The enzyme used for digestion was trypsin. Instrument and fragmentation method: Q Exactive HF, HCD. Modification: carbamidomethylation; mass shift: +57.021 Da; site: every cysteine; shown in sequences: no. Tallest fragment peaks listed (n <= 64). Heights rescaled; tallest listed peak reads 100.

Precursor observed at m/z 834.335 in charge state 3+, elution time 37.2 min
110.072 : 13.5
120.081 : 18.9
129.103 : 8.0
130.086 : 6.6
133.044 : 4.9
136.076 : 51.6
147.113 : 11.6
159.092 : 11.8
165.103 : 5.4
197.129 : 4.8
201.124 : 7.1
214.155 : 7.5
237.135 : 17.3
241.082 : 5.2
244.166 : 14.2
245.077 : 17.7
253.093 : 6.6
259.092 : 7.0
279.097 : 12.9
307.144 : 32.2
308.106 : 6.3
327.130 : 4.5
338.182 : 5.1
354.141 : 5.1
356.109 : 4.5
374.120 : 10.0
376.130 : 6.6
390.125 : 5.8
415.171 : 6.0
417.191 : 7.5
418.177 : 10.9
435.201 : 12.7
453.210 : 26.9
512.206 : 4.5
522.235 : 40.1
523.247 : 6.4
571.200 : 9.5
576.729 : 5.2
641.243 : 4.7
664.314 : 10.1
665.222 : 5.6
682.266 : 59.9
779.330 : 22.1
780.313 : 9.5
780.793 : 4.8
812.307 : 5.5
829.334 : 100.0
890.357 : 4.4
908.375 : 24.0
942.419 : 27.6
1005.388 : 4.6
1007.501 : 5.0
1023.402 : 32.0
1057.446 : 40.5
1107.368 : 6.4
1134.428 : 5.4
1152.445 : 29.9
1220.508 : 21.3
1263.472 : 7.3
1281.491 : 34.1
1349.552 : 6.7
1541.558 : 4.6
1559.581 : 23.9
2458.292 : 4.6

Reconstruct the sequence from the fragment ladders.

For precursor m/z 834.335 and charge 3+: neutral mass 2499.983 Da.

Take water plus a proton (19.018) as the start and read the y series from the C-terminus:
y1 147.113: +128.095 = K
y2 307.144: +160.031 = C(+57.02)
y3 435.201: +128.057 = Q
y4 522.235: +87.034 = S
y5 682.266: +160.031 = C(+57.02)
y6 829.334: +147.068 = F
y7 942.419: +113.085 = L/I
y8 1057.446: +115.027 = D
y9 1220.508: +163.062 = Y
y10 1349.552: +129.044 = E
Going from the last y ion to the whole peptide (MH+): 1151.44 = residues not identified by this step

In the b series, reading runs from the N-terminus and begins at a proton (1.007):
b2 237.135: +236.128 = a gap that fits H + V (order open)
b3 338.182: +101.047 = T
b4 453.210: +115.028 = D
b? 779.330: +326.120 = perhaps Y + Y
b? 908.375: +129.045 = E
b? 1023.402: +115.027 = D
b? 1152.445: +129.043 = E
b? 1281.491: +129.046 = E
b? 1559.581: +278.090 = a gap that fits D + Y, or F + M, or M + M(+15.99) (order open)

Partial sequence: [gap 236.128]TD[gap 326.120]EDEEYDLFCSQCK. Mass does not tell L from I, so L stands for either.

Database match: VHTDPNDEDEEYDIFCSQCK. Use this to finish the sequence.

Gap 236.128 -> VH (236.127)
Gap 326.120 -> PND (326.123)
Total: 2499.979 Da calculated, 2499.983 Da from the precursor.

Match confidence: high, 98%
Interpreted peaks:
110.072  imm H
120.081  imm F
129.103  y1-H2O
130.086  y1-NH3
133.044  imm C(cam)
136.076  imm Y
147.113  y1
237.135  b2
241.082  internal EE-H2O
245.077  internal DE
259.092  internal EE
279.097  internal YD
307.144  y2
308.106  internal FC
327.130  internal DPN
338.182  b3
354.141  internal HTD
356.109  internal EDE-H2O
374.120  internal EDE
376.130  internal CSQ
415.171  y6(2+)
417.191  y3-H2O
418.177  y3-NH3
435.201  y3
453.210  b4
512.206  b9(2+)
522.235  y4
571.200  internal PNDED
576.729  b10(2+)
641.243  b11(2+)
682.266  y5
779.330  b7
812.307  y6-NH3
829.334  y6
890.357  b8-H2O
908.375  b8
942.419  y7
1005.388  b9-H2O
1023.402  b9
1057.446  y8
1134.428  b10-H2O
1152.445  b10
1220.508  y9
1263.472  b11-H2O
1281.491  b11
1349.552  y10
1541.558  b13-H2O
1559.581  b13